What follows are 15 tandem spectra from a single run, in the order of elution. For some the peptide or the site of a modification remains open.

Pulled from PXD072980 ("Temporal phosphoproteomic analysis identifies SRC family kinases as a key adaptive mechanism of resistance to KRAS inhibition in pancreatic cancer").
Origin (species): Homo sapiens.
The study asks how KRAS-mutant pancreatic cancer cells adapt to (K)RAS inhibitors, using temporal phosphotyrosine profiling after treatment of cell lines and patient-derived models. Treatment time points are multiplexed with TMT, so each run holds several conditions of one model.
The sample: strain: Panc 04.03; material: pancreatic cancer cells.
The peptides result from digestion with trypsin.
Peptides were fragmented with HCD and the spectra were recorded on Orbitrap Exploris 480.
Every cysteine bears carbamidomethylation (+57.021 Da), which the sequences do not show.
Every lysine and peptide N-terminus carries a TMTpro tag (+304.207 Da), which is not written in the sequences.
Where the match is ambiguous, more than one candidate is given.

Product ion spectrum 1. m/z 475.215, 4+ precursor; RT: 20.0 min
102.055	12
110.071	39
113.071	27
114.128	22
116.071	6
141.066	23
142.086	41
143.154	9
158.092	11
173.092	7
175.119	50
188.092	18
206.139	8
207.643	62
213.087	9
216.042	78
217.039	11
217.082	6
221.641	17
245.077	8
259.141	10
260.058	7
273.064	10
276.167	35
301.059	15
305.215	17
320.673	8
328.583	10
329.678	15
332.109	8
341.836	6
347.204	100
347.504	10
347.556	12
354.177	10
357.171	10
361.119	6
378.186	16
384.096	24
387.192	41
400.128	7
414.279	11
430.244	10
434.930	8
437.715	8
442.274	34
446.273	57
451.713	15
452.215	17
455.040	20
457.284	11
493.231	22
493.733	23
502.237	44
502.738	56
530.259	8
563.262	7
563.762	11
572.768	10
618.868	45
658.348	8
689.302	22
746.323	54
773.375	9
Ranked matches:
#1 HTDDEM[Oxidation]TGY[Phospho]VATR as its M+2 isotope: 0.90
Explained peaks: 102.055 -> Imm-E | 110.071 -> Imm-H | 158.092 -> y1-NH3 | 173.092 -> internal AT | 175.119 -> y1 | 216.042 -> Imm-Y(ph) | 217.082 -> internal TD | 221.641 -> b1++ | 245.077 -> internal DE | 259.141 -> y2-NH3 | 273.064 -> internal GY[Phospho]-CO | 276.167 -> y2 | 301.059 -> internal GY[Phospho] | 305.215 -> intact tag | 320.673 -> b3-H2O++ | 329.678 -> b3++ | 332.109 -> internal TDD | 347.204 -> y3 | 378.186 -> b4-H2O++ | 387.192 -> b4++ | 400.128 -> internal GY[Phospho]V | 414.279 -> a1 | 442.274 -> b1 | 446.273 -> y4 | 451.713 -> b5++ | 452.215 -> b5++ iso1 | 658.348 -> b3 | 689.302 -> y5 | 746.323 -> y6 | 773.375 -> b4

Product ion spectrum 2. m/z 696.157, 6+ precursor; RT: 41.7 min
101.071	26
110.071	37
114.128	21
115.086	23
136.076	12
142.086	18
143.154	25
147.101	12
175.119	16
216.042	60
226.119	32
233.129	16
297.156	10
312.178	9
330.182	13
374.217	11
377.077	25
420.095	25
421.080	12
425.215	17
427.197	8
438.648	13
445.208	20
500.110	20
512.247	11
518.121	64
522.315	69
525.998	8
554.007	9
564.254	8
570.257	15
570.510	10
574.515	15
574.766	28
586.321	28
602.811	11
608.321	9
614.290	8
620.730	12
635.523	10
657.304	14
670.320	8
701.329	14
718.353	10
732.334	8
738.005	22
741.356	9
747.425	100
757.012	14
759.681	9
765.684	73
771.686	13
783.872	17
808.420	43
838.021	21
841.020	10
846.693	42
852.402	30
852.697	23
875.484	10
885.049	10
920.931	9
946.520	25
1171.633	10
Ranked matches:
#1 SSEPVREDSSGMHHENQTY[Phospho]PPYSPQAQPQPIHR as its M+1 isotope: 0.90
#2 SSEPVREDSSGMHHENQTYPPY[Phospho]SPQAQPQPIHR as its M+1 isotope: 0.05
Explained peaks (top candidate): 101.071 -> Imm-Q | 110.071 -> Imm-H | 136.076 -> Imm-Y | 175.119 -> y1 | 216.042 -> Imm-Y(ph) | 226.119 -> internal PQ | 297.156 -> internal PQA | 312.178 -> y2 | 374.217 -> y6++ | 425.215 -> internal PQAQ | 445.208 -> internal PPYS | 522.315 -> y4 | 586.321 -> y10++ | 602.811 -> b8++ | 608.321 -> b3 | 614.290 -> b14+++ | 657.304 -> b15+++ | 670.320 -> internal PPYSPQ | 718.353 -> b11++ | 738.005 -> b17+++ | 747.425 -> y6 | 771.686 -> b18+++ | 783.872 -> b12++ | 808.420 -> y14++ | 852.402 -> b13++ | 852.697 -> b19+++ | 875.484 -> y7 | 885.049 -> b20+++ | 920.931 -> b14++ | 946.520 -> y8 | 1171.633 -> y10

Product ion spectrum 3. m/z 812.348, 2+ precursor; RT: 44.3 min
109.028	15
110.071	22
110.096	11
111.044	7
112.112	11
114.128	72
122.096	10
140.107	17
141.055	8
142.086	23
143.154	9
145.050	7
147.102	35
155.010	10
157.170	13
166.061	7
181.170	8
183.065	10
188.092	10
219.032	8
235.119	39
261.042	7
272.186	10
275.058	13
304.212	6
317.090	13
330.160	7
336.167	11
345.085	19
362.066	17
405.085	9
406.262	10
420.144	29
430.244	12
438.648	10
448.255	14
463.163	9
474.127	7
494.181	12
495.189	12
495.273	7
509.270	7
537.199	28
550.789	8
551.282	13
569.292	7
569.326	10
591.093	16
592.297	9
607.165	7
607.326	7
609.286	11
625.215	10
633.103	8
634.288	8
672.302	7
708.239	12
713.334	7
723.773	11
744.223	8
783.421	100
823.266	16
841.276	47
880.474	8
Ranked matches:
#1 TYVDPHTY[Phospho]ED: 0.95
Explained peaks: 110.071 -> Imm-H | 336.167 -> internal PHT | 406.262 -> b1 | 474.127 -> internal TY[Phospho]E | 509.270 -> b6++ | 550.789 -> b7-H2O++ | 569.326 -> b2 | 607.165 -> y4 | 672.302 -> b8-H2O++ | 708.239 -> internal PHTY[Phospho]E | 744.223 -> y5 | 783.421 -> b4 | 823.266 -> y6-H2O | 841.276 -> y6 | 880.474 -> b5

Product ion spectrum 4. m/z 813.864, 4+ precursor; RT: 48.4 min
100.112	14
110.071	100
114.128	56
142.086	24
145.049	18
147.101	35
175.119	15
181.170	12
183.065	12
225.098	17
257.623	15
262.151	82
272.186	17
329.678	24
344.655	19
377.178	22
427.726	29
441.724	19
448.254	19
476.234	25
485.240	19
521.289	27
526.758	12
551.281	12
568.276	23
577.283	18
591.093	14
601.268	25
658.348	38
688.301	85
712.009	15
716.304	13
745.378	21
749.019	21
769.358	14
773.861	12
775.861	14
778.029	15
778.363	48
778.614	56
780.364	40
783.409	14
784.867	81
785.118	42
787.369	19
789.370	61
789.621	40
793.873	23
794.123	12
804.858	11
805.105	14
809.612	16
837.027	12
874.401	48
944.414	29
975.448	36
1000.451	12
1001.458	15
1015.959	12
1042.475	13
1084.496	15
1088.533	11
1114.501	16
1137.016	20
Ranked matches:
#1 SEHSHST[Phospho]TLPRDY[Phospho]STLTSVSSHDSR as its M+1 isotope: 0.35
#2 SEHSHSTT[Phospho]LPRDY[Phospho]STLTSVSSHDSR as its M+1 isotope: 0.25
#3 SEHSHS[Phospho]TTLPRDY[Phospho]STLTSVSSHDSR as its M+1 isotope: 0.25
Explained peaks (top candidate): 110.071 -> Imm-H | 175.119 -> y1 | 225.098 -> internal HS | 257.623 -> y4++ | 262.151 -> y2 | 329.678 -> b3++ | 344.655 -> y6++ | 377.178 -> y3 | 441.724 -> b5++ | 476.234 -> b6-H2O++ | 485.240 -> b6++ | 521.289 -> b2 | 526.758 -> b7-H3PO4++ | 577.283 -> b8-H3PO4++ | 601.268 -> y5 | 658.348 -> b3 | 688.301 -> y6 | 745.378 -> b4 | 769.358 -> y7-H2O | 787.369 -> y7 | 874.401 -> y8 | 944.414 -> y16++ | 975.448 -> y9 | 1042.475 -> y18-H2O++ | 1088.533 -> y10

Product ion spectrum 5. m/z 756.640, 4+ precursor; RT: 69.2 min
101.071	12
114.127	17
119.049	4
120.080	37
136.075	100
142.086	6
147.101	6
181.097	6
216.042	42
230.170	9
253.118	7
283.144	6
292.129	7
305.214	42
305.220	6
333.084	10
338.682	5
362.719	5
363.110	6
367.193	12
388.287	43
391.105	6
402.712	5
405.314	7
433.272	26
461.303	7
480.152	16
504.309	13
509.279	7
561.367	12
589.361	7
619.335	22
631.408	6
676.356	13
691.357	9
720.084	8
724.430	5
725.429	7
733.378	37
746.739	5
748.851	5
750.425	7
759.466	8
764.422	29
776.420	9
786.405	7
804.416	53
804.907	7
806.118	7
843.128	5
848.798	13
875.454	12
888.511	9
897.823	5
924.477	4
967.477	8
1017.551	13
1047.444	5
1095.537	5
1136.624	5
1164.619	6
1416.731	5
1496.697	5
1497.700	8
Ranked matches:
#1 QAN[Deamidated]GGAYQKPTKQEEFY[Phospho]A: 0.40
Explained peaks: 101.071 -> Imm-Q | 120.080 -> Imm-F | 136.075 -> Imm-Y | 216.042 -> Imm-Y(ph) | 292.129 -> internal YQ | 305.214 -> intact tag | 333.084 -> y2 | 363.110 -> internal FY[Phospho]-CO | 391.105 -> internal FY[Phospho] | 433.272 -> b1 | 480.152 -> y3 | 504.309 -> b2 | 561.367 -> internal QK | 619.335 -> b3 | 631.408 -> internal KPT | 676.356 -> b4 | 720.084 -> b12+++ | 724.430 -> internal YQK | 733.378 -> b5 | 748.851 -> y9++ | 759.466 -> internal QKPT | 764.422 -> b9++ | 776.420 -> a6 | 786.405 -> b6-H2O | 804.416 -> b6 | 848.798 -> b15+++ | 888.511 -> internal PTKQE | 897.823 -> b16+++ | 967.477 -> b7 | 1017.551 -> internal PTKQEE | 1095.537 -> b8 | 1496.697 -> y9 | 1497.700 -> y9 iso1

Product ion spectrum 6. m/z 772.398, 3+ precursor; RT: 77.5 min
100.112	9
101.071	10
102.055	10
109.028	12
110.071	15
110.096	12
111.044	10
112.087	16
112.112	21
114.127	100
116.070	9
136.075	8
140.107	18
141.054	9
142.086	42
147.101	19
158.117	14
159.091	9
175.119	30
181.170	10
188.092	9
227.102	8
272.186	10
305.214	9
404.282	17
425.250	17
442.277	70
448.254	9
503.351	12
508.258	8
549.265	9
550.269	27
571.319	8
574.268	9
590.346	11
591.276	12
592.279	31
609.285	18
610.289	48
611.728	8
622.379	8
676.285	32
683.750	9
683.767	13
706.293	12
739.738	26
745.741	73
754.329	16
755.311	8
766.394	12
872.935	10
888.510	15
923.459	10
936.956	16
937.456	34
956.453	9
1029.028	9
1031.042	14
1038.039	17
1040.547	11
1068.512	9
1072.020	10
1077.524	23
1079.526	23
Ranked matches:
#1 VVQQEVVRY[Phospho]EEEPGLR as its M+1 isotope: 0.85
Explained peaks: 101.071 -> Imm-Q | 102.055 -> Imm-E | 112.087 -> Imm-R-NH3 | 136.075 -> Imm-Y | 175.119 -> y1 | 305.214 -> intact tag | 404.282 -> b1 | 425.250 -> y4-NH3 | 442.277 -> y4 | 503.351 -> b2 | 571.319 -> y5 | 766.394 -> parent-NH3+++ | 888.510 -> b5 | 936.956 -> b12++ | 937.456 -> b12++ iso1

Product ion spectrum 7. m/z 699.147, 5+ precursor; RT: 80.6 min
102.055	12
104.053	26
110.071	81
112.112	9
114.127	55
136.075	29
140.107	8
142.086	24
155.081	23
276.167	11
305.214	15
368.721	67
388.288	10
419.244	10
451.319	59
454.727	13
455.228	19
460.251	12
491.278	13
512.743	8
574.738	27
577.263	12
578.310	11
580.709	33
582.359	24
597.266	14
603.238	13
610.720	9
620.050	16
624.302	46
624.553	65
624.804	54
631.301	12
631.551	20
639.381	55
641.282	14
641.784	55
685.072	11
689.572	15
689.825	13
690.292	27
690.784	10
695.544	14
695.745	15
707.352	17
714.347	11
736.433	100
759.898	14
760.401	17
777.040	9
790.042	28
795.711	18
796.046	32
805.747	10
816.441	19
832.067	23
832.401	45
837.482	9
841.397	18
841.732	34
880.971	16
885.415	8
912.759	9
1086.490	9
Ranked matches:
#1 ADSEYTDKLQHY[Phospho]TSGHMTPGMK as its M+2 isotope: 0.90
Explained peaks: 102.055 -> Imm-E | 104.053 -> Imm-M | 110.071 -> Imm-H | 136.075 -> Imm-Y | 305.214 -> intact tag | 368.721 -> y4++ | 419.244 -> y5++ | 451.319 -> y1 | 491.278 -> b2 | 578.310 -> b3 | 582.359 -> y2 | 639.381 -> y3 | 707.352 -> b4 | 736.433 -> y4 | 759.898 -> b8++ | 760.401 -> b8++ iso1 | 795.711 -> b15+++ | 796.046 -> b15+++ iso1 | 816.441 -> b9++ | 837.482 -> y5 | 841.397 -> b16+++ | 841.732 -> b16+++ iso1 | 1086.490 -> b7

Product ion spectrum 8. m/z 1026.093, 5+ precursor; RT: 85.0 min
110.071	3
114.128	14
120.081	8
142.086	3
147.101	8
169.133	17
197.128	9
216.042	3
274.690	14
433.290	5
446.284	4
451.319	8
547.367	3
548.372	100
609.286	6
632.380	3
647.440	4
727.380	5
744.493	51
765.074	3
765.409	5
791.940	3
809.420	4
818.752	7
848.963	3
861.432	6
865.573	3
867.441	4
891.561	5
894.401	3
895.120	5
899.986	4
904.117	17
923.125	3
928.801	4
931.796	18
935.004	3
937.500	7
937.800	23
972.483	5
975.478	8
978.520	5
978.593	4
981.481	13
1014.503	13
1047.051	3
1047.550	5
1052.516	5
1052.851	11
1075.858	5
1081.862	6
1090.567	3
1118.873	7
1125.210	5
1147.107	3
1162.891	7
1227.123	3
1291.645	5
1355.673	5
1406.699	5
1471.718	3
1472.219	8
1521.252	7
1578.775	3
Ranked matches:
#1 QKPATETSMNTASHSLCEQTMVNSENTY[Phospho]SSGSSFPVPK as its M+1 isotope: 0.80
Explained peaks: 110.071 -> Imm-H | 120.081 -> Imm-F | 169.133 -> internal PV-CO | 197.128 -> internal PV | 216.042 -> Imm-Y(ph) | 274.690 -> y2++ | 433.290 -> b2++ | 446.284 -> y5++ | 451.319 -> y1 | 548.372 -> y2 | 632.380 -> b6++ | 647.440 -> y3 | 727.380 -> b15+++ | 744.493 -> y4 | 765.074 -> b16+++ | 765.409 -> b16+++ iso1 | 791.940 -> b9++ | 848.963 -> b10++ | 861.432 -> b18+++ | 865.573 -> b2 | 891.561 -> y5 | 904.117 -> b19+++ | 935.004 -> b12++ | 937.800 -> b20+++ | 978.520 -> b13++ | 978.593 -> y6 | 981.481 -> b21+++ | 1014.503 -> b22+++ | 1047.051 -> b14++ | 1047.550 -> b14++ iso1 | 1052.516 -> b23+++ | 1052.851 -> b23+++ iso1 | 1090.567 -> b15++ | 1147.107 -> b16++ | 1227.123 -> b17++ | 1291.645 -> b18++ | 1355.673 -> b19++ | 1471.718 -> b21++ | 1472.219 -> b21++ iso1 | 1521.252 -> b22++

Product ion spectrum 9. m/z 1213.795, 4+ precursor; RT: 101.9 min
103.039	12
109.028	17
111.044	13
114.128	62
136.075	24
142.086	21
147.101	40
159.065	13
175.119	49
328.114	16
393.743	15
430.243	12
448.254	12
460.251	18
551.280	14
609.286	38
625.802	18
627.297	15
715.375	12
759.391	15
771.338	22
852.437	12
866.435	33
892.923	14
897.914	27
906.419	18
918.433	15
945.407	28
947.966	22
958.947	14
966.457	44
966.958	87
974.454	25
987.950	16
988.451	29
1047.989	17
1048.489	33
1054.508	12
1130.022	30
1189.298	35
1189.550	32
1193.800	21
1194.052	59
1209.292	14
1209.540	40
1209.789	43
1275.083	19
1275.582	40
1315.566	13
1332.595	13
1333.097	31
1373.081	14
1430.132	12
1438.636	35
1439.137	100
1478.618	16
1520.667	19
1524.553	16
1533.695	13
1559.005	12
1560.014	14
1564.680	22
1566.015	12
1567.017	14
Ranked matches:
#1 RVPEYYGPYSSQY[Phospho]PDDYQYYPPGVRPESICSMPAYDR as its M+2 isotope: 0.40
#2 RVPEY[Phospho]YGPYSSQYPDDYQYYPPGVRPESICSMPAYDR as its M+2 isotope: 0.15
#3 RVPEYY[Phospho]GPYSSQYPDDYQYYPPGVRPESICSMPAYDR as its M+2 isotope: 0.15
#4 RVPEYYGPY[Phospho]SSQYPDDYQYYPPGVRPESICSMPAYDR as its M+2 isotope: 0.10
Explained peaks (top candidate): 136.075 -> Imm-Y | 175.119 -> y1 | 393.743 -> b4++ | 715.375 -> b9++ | 866.435 -> b12++ | 966.457 -> y17++ | 966.958 -> y17++ iso1 | 987.950 -> b13++ | 988.451 -> b13++ iso1 | 1047.989 -> y18++ | 1048.489 -> y18++ iso1 | 1275.083 -> y21++ | 1275.582 -> y21++ iso1 | 1332.595 -> y22++ | 1333.097 -> y22++ iso1 | 1430.132 -> y24-NH3++ | 1438.636 -> y24++ | 1439.137 -> y24++ iso1 | 1564.680 -> y13-NH3

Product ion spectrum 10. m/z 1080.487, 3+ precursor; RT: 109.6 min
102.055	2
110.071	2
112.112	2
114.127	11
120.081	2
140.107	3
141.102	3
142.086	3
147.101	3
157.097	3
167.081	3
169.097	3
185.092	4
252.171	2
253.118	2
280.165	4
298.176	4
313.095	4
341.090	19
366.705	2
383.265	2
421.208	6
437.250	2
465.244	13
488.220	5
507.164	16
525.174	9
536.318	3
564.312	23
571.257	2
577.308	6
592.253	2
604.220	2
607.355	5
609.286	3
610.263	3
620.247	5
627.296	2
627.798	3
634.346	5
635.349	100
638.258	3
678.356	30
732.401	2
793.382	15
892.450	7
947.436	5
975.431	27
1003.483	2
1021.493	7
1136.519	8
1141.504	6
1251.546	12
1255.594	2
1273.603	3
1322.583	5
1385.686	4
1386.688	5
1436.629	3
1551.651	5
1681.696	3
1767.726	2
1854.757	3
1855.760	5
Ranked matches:
#1 CVAPY[Phospho]PSLLSSEDNADDEVDTRPASF: 0.99
Explained peaks: 102.055 -> Imm-E | 120.081 -> Imm-F | 141.102 -> internal AP-CO | 157.097 -> internal PS-CO | 167.081 -> internal PS-H2O | 169.097 -> internal AP | 185.092 -> internal PS | 253.118 -> y2 | 280.165 -> internal PSL-H2O | 298.176 -> internal PSL | 313.095 -> internal PY[Phospho]-CO | 341.090 -> internal PY[Phospho] | 421.208 -> y4 | 437.250 -> a1 | 465.244 -> b1 | 525.174 -> internal PY[Phospho]PS | 536.318 -> a2 | 564.312 -> b2 | 577.308 -> y5 | 607.355 -> a3 | 635.349 -> b3 | 638.258 -> internal PY[Phospho]PSL | 678.356 -> y6 | 732.401 -> b4 | 793.382 -> y7 | 892.450 -> y8 | 947.436 -> a5 | 975.431 -> b5 | 1003.483 -> y9-H2O | 1021.493 -> y9 | 1136.519 -> y10 | 1141.504 -> b7-H2O | 1251.546 -> y11 | 1322.583 -> y12 | 1385.686 -> b9 | 1386.688 -> b9 iso1 | 1436.629 -> y13 | 1551.651 -> y14 | 1767.726 -> y16 | 1854.757 -> y17 | 1855.760 -> y17 iso1

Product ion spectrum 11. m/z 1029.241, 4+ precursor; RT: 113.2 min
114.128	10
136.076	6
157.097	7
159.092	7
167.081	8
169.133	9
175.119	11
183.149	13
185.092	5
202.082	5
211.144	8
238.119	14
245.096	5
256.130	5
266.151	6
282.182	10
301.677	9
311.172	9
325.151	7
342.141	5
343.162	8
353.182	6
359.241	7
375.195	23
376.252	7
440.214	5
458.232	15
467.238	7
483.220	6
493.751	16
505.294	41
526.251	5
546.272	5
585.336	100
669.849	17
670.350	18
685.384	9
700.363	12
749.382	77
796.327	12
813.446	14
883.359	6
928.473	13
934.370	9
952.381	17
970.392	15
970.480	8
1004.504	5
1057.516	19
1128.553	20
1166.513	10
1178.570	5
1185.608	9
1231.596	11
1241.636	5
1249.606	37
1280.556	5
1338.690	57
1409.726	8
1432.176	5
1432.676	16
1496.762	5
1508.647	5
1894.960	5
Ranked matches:
#1 AEPM[Oxidation]PSASSAPPASSLY[Phospho]SSPVNSSAPLAEDIDPELAR as its M+2 isotope: 0.65
#2 AEPM[Oxidation]PSASSAPPASSLYSS[Phospho]PVNSSAPLAEDIDPELAR as its M+2 isotope: 0.15
Explained peaks (top candidate): 136.076 -> Imm-Y | 157.097 -> internal PS-CO | 167.081 -> internal PS-H2O | 175.119 -> y1 | 183.149 -> internal PL-CO | 185.092 -> internal PS | 202.082 -> internal NS | 211.144 -> internal PL | 238.119 -> internal PSA-H2O | 245.096 -> internal PM[Oxidation] | 256.130 -> internal PSA | 266.151 -> internal APP | 282.182 -> internal APL | 311.172 -> internal PVN | 343.162 -> internal PSAS | 353.182 -> internal SAPP | 359.241 -> y3 | 376.252 -> b1 | 440.214 -> internal PPASS | 505.294 -> b2 | 526.251 -> internal PLAED | 585.336 -> y5 | 669.849 -> y12++ | 670.350 -> y12++ iso1 | 685.384 -> b4-CH4SO | 700.363 -> y6 | 749.382 -> b4 | 813.446 -> y7 | 928.473 -> y8 | 1004.504 -> b7 | 1057.516 -> y9 | 1128.553 -> y10 | 1178.570 -> b9 | 1185.608 -> b10-CH4SO | 1231.596 -> b10-H2O | 1241.636 -> y11 | 1249.606 -> b10 | 1338.690 -> y12 | 1409.726 -> y13 | 1432.176 -> y27++ | 1432.676 -> y27++ iso1 | 1496.762 -> y14

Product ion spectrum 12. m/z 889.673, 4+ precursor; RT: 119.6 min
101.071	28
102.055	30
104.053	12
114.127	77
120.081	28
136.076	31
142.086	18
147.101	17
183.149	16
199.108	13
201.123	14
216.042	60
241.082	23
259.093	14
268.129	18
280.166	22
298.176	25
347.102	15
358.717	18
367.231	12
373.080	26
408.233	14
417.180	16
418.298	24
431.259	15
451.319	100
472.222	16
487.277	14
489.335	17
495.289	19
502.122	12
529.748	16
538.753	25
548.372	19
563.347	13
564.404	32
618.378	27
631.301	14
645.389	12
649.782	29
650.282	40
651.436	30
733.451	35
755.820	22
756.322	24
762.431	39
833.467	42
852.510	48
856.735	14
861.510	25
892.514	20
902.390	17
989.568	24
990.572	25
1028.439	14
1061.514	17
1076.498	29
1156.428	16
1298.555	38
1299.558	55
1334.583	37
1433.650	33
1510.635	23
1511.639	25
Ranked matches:
#1 LAEGSAY[Phospho]EEVPTSMMYSENDISNSIK as its M+2 isotope: 0.90
Explained peaks: 102.055 -> Imm-E | 104.053 -> Imm-M | 136.076 -> Imm-Y | 216.042 -> Imm-Y(ph) | 280.166 -> internal VPT-H2O | 298.176 -> internal VPT | 417.180 -> internal PTSM | 418.298 -> b1 | 451.319 -> y1 | 489.335 -> b2 | 502.122 -> internal Y[Phospho]EE | 564.404 -> y2 | 618.378 -> b3 | 651.436 -> y3 | 762.431 -> b5 | 833.467 -> b6 | 852.510 -> y5 | 1076.498 -> b7 | 1334.583 -> b9 | 1433.650 -> b10

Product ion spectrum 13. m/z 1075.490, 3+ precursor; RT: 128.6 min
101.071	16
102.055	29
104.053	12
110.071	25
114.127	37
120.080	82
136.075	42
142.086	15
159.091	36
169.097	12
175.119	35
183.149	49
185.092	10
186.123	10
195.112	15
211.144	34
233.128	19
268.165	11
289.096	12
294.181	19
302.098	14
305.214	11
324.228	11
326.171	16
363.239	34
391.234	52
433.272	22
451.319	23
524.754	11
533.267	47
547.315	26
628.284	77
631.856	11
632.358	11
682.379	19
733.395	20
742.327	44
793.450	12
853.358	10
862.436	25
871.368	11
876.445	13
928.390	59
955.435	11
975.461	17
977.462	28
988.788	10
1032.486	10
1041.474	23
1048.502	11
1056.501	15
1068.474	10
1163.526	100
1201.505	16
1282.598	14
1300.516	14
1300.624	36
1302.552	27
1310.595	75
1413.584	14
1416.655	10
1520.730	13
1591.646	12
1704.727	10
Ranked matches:
#1 QNWEDADFPILCQTCLGENPY[Phospho]IR as its M+1 isotope: 0.90
Explained peaks: 101.071 -> Imm-Q | 102.055 -> Imm-E | 120.080 -> Imm-F | 136.075 -> Imm-Y | 159.091 -> Imm-W | 175.119 -> y1 | 183.149 -> internal PI-CO | 211.144 -> internal PI | 289.096 -> internal CQ | 302.098 -> internal DAD | 305.214 -> intact tag | 324.228 -> internal PIL | 433.272 -> b1 | 547.315 -> b2 | 628.284 -> y4 | 733.395 -> b3 | 742.327 -> y5 | 853.358 -> y6-H2O | 862.436 -> b4 | 871.368 -> y6 | 928.390 -> y7 | 977.462 -> b5 | 1041.474 -> y8 | 1048.502 -> b6 | 1163.526 -> b7 | 1201.505 -> y9 | 1282.598 -> a8 | 1302.552 -> y10 | 1310.595 -> b8 | 1413.584 -> y11-NH3 | 1520.730 -> b10

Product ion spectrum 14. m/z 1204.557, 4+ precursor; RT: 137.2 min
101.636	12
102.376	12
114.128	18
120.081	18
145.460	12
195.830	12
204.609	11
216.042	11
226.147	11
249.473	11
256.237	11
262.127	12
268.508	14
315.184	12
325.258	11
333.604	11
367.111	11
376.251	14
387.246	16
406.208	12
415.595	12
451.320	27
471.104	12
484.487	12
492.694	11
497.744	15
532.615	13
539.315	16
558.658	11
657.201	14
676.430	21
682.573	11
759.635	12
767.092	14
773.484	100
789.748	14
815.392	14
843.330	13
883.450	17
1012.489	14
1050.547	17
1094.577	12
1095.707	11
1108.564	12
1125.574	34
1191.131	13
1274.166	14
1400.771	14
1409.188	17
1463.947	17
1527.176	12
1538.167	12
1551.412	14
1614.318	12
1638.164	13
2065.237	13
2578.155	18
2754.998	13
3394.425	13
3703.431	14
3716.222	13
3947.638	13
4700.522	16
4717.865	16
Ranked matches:
#1 AYSQEEITQGFEET[Phospho]GDTLY[Phospho]APYSTHFQLQNQPPQK as its M+1 isotope: 0.25
#2 AYSQEEIT[Phospho]QGFEETGDTLY[Phospho]APYSTHFQLQNQPPQK as its M+1 isotope: 0.15
#3 AYSQEEIT[Phospho]Q[Deamidated]GFEETGDT[Phospho]LYAPYSTHFQLQNQPPQK: 0.15
#4 AYSQEEITQGFEETGDT[Phospho]LY[Phospho]APYSTHFQLQNQPPQK as its M+1 isotope: 0.10
Explained peaks (top candidate): 120.081 -> Imm-F | 216.042 -> Imm-Y(ph) | 376.251 -> b1 | 387.246 -> y4++ | 451.320 -> y1 | 539.315 -> b2 | 676.430 -> y3 | 773.484 -> y4 | 883.450 -> b5 | 1012.489 -> b6 | 1050.547 -> y15-NH3++ | 1094.577 -> y16++ | 1125.574 -> b7 | 1409.188 -> y21++

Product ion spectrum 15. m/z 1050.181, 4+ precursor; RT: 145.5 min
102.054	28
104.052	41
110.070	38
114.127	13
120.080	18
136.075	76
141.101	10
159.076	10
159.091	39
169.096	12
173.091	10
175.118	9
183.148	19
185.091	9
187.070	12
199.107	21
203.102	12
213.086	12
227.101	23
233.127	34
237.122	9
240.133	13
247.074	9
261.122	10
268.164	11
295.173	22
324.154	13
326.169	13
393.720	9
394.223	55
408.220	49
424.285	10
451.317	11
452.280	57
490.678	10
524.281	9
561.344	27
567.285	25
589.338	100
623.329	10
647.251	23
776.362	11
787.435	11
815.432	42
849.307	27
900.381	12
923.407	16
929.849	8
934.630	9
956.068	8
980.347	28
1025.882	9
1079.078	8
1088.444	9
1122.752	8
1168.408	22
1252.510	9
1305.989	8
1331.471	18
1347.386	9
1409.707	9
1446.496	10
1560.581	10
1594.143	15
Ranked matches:
#1 FHPEPYGLEDDQRSMGY[Phospho]DDLDYGMMSDY[Phospho]GTAR as its M+2 isotope: 0.80
#2 FHPEPY[Phospho]GLEDDQRSMGYDDLDYGMMSDY[Phospho]GTAR as its M+2 isotope: 0.05
Explained peaks (top candidate): 102.054 -> Imm-E | 104.052 -> Imm-M | 110.070 -> Imm-H | 120.080 -> Imm-F | 136.075 -> Imm-Y | 159.076 -> internal GT | 173.091 -> internal TA | 175.118 -> y1 | 199.107 -> internal PE-CO | 227.101 -> internal PE | 233.127 -> internal PY-CO | 261.122 -> internal PY | 295.173 -> b2++ | 324.154 -> internal PEP | 408.220 -> b4++ | 424.285 -> a1 | 452.280 -> b1 | 490.678 -> y8++ | 561.344 -> a2 | 589.338 -> b2 | 623.329 -> b8++ | 647.251 -> y5 | 787.435 -> a4 | 815.432 -> b4 | 849.307 -> y7 | 980.347 -> y8 | 1168.408 -> y10 | 1331.471 -> y11 | 1446.496 -> y12